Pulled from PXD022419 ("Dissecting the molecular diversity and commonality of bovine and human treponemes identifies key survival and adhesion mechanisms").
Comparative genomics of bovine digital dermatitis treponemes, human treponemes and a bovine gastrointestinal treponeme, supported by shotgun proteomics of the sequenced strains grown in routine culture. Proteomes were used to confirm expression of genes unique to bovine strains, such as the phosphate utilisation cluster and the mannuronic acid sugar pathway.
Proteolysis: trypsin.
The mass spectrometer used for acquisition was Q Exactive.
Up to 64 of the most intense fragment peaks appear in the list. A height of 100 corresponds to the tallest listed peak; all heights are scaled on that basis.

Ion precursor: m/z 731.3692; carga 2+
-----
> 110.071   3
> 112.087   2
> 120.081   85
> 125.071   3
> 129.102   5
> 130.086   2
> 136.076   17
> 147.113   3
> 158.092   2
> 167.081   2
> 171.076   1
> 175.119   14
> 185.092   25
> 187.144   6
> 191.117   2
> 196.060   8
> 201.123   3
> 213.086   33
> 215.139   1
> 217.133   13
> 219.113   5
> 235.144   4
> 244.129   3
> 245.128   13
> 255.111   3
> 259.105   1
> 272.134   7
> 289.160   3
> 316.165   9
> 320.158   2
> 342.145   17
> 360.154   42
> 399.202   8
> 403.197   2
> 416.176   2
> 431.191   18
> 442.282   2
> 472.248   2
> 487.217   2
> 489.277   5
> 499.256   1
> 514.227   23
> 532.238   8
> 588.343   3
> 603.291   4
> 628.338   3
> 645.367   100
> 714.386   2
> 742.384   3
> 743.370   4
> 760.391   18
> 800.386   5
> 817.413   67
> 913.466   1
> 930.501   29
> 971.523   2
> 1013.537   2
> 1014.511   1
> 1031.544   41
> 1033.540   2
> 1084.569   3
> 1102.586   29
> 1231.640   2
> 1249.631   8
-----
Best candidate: DPFATIGN[+0.9840]GVSLNR
Confidence in the match: almost certain
Elemental formula: C63H100N18O22; Error: -1.4 ppm; Bond coverage: 11 of 13; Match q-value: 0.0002; Source protein: Arginine deiminase (arcA, A0AA87TEY8); Protein positions: 162-175; Neutral mass: 1460.724 Da
Peak labels:
* 112.087 = Imm-R-NH3
* 120.081 = Imm-F
* 158.092 = y(1)-NH3
* 175.119 = y(1)
* 185.092 = a(2)
* 187.144 = internal-TI-CO
* 191.117 = internal-FA-CO
* 201.123 = internal-SL
* 213.086 = b(2)
* 215.139 = internal-TI
* 217.133 = internal-PF-CO
* 219.113 = internal-FA
* 244.129 = internal-GVS
* 245.128 = internal-PF
* 272.134 = y(2)-NH3
* 289.160 = y(2)
* 316.165 = internal-PFA
* 320.158 = internal-FAT
* 342.145 = b(3)-H2O
* 360.154 = b(3)
* 403.197 = a(4)
* 431.191 = b(4)
* 472.248 = y(4)-NH3
* 489.277 = y(4)
* 514.227 = b(5)-H2O
* 532.238 = b(5)
* 588.343 = y(5)
* 628.338 = y(6)-NH3
* 645.367 = y(6)
* 742.384 = y(7)-H2O
* 743.370 = y(7)-NH3
* 760.391 = y(7)
* 800.386 = y(8)-NH3
* 817.413 = y(8)
* 913.466 = y(9)-NH3
* 930.501 = y(9)
* 1013.537 = y(10)-H2O
* 1014.511 = y(10)-NH3
* 1031.544 = y(10)
* 1084.569 = y(11)-H2O
* 1102.586 = y(11)
* 1231.640 = y(12)-H2O